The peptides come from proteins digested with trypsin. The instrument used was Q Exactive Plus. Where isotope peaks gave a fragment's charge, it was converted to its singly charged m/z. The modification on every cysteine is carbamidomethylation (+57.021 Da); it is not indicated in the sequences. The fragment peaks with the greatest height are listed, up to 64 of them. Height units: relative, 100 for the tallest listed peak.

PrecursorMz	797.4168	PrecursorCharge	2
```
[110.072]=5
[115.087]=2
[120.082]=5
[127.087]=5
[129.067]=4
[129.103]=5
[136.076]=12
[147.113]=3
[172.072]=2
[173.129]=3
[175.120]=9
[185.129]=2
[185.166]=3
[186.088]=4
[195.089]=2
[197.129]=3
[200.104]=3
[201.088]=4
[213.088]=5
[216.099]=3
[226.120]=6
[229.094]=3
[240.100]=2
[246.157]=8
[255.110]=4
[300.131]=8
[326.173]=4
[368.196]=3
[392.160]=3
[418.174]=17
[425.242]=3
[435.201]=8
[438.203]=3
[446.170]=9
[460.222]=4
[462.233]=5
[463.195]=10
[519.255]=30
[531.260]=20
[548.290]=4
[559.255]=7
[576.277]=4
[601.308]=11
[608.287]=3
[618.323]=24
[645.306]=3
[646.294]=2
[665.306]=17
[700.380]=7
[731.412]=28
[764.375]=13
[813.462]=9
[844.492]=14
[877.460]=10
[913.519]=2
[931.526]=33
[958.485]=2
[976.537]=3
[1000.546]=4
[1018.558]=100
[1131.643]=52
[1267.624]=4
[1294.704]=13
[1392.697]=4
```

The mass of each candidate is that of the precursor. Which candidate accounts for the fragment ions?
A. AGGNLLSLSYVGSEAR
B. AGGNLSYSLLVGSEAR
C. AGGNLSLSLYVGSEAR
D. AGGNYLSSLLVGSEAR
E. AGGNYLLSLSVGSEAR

D

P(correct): 99%
Explained peaks:
129.07	b2+
136.08	Y immonium
172.07	int GN
175.12	y1+
186.09	b3+
201.09	int EA
229.09	int GGN
246.16	y2+
300.13	b4+
392.16	int GGNY
435.20	a5+
446.17	b5-NH3+
462.23	y4+
463.20	b5+
519.26	y5+
559.26	b6-NH3+
576.28	b6+
618.32	y6+
645.31	b7-H2O+
731.41	y7+
844.49	y8+
913.52	y9-H2O+
931.53	y9+
1000.55	y10-H2O+
1018.56	y10+
1131.64	y11+
1294.70	y12+